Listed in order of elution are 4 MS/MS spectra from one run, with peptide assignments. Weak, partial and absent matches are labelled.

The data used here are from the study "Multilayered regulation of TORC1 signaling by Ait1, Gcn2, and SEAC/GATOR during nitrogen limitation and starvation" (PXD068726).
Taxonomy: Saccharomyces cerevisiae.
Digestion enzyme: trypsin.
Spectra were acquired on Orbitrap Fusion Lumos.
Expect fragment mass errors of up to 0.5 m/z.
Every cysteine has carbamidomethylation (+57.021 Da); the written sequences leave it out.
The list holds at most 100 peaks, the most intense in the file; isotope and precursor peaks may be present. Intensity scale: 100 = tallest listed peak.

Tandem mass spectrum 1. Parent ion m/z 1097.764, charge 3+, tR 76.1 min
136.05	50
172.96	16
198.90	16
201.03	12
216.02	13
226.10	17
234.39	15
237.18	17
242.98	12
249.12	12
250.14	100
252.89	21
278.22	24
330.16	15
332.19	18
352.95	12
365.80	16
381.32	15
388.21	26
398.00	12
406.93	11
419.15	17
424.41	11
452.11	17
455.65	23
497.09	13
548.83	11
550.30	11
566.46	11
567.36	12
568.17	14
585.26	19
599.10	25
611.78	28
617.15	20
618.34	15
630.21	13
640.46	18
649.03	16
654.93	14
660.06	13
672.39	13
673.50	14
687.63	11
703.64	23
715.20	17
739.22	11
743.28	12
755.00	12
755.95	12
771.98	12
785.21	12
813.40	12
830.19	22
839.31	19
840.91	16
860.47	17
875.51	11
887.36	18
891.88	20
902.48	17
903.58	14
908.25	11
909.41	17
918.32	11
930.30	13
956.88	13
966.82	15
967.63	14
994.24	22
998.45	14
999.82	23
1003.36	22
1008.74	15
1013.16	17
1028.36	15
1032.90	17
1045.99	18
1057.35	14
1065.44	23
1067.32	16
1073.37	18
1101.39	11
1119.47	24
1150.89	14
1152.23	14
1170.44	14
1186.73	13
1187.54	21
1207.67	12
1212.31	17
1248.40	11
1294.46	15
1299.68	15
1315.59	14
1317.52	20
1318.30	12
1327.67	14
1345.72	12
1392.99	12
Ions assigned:
ion	m/z
imm. Y	136.05
a2	250.14
b2	278.22
y6	715.20
y7	830.19
b8	1003.36
y10-H2O	1101.39
y10	1119.47
b9	1170.44
b20 2+	1187.54
y11	1248.40
y12-H2O	1317.52
Rank 1: NYLNDMHDS[Phospho]NLQNNSDSESDSDSETNHK as its M+1 isotope (0.20); NYLNDMHDSNLQNNS[Phospho]DSESDSDSETNHK as its M+1 isotope (0.15); NYLNDMHDSNLQNNSDS[Phospho]ESDSDSETNHK as its M+1 isotope (0.15); NY[Phospho]LNDMHDSNLQNNSDSESDSDSETNHK as its M+1 isotope (0.10); something unlisted (0.40)
Too few site-determining ions to place the modification firmly.

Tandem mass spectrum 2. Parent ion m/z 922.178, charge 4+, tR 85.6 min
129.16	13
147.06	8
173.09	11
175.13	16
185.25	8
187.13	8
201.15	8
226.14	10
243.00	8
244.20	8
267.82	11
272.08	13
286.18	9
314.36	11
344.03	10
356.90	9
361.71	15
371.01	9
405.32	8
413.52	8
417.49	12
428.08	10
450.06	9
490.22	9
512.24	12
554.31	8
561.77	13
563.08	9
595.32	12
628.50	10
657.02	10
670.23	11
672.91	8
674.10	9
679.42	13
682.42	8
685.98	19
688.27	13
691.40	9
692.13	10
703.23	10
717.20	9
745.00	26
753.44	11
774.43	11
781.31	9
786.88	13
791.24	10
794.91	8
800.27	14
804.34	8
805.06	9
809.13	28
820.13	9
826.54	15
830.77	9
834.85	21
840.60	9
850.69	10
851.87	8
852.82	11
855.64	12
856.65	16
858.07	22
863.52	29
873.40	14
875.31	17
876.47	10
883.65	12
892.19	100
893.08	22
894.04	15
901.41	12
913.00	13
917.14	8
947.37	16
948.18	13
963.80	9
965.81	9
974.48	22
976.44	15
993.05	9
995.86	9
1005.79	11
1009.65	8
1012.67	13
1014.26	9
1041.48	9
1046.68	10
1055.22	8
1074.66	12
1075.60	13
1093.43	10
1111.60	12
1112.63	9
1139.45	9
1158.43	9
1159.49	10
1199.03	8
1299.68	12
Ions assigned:
ion	m/z
y1	175.13
b12 2+	679.42
y6	703.23
y7	804.34
y8	875.31
y8 13C	876.47
y17 2+	892.19
y9	974.48
y10	1111.60
y10 13C	1112.63
b10-H2O	1139.45
y12	1299.68
Rank 1: TY[Phospho]SPHTTSTTVTTTTNQPPFAATSHVATNNNADR as its M+1 isotope (0.35); TYS[Phospho]PHTTSTTVTTTTNQPPFAATSHVATNNNADR as its M+1 isotope (0.20); T[Phospho]YSPHTTSTTVTTTTNQPPFAATSHVATNNNADR as its M+1 isotope (0.05); TYSPHTTSTT[Phospho]VTTTTNQPPFAATSHVATNNNADR as its M+1 isotope (0.05); something unlisted (0.35)
Too few site-determining ions to place the modification firmly.

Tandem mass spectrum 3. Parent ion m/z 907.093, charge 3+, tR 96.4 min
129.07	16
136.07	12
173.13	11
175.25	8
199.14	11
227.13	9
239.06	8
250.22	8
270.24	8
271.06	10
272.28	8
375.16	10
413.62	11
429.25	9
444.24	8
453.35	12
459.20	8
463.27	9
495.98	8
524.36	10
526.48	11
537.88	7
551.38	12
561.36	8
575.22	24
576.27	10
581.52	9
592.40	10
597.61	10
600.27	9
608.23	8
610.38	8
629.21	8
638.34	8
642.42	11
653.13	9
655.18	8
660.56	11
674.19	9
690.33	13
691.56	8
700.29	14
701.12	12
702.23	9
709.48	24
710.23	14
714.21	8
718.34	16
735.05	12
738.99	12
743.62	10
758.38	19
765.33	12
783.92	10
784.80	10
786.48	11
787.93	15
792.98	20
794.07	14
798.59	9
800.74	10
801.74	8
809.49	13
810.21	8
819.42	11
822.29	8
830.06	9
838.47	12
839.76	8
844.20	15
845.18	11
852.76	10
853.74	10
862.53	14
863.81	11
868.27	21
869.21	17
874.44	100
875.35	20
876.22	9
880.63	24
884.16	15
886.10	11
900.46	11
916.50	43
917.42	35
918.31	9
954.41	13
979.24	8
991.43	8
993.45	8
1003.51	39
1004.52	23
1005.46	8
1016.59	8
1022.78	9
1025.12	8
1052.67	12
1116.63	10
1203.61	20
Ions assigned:
ion	m/z
y1	175.25
b2	270.24
y3	375.16
b9-H3PO4 2+	551.38
y5	575.22
y5 13C	576.27
b9 2+	600.27
b10-H3PO4 2+	608.23
b5-H3PO4	610.38
y6	690.33
b12 2+	758.38
b14-H3PO4 2+	809.49
y7	819.42
precursor-H3PO4 3+	874.44
y8	916.50
y9	1003.51
y9 13C	1004.52
y10	1116.63
y11	1203.61
Rank 1: LRRDS[Phospho]FSQENSDSLSPEDSILSR as its M+1 isotope (0.65); LRRDSFS[Phospho]QENSDSLSPEDSILSR as its M+1 isotope (0.30)
Too few site-determining ions to place the modification firmly.

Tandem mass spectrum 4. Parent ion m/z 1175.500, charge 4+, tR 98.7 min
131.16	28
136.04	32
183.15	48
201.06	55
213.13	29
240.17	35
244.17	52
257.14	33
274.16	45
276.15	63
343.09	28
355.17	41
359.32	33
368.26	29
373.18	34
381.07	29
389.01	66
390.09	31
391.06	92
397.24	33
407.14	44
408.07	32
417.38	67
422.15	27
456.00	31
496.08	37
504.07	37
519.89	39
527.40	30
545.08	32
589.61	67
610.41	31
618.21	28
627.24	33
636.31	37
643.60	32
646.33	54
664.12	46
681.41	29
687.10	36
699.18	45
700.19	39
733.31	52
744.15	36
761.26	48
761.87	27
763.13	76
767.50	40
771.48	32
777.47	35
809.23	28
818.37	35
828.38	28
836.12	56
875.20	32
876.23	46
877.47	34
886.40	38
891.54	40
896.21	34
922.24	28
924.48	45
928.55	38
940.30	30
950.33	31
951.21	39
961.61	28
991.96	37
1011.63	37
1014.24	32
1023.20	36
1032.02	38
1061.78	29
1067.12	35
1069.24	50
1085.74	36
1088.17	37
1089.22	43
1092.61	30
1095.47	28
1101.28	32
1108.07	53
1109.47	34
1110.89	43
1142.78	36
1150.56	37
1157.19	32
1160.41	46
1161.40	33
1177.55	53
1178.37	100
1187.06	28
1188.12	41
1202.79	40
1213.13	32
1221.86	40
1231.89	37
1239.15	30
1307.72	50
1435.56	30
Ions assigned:
ion	m/z
imm. Y	136.04
b2	274.16
y6 2+	381.07
b3	389.01
y3	417.38
b4	504.07
y5	646.33
b5	664.12
y6	761.26
y7 or b7	876.23
y10 or y31 3+	1177.55
y12	1435.56
Rank 1: ICDDCLVEYENLSTTNHNANTNEDNINVEEGEDDDNDNRK as its M+1 isotope (0.80); something unlisted (0.20)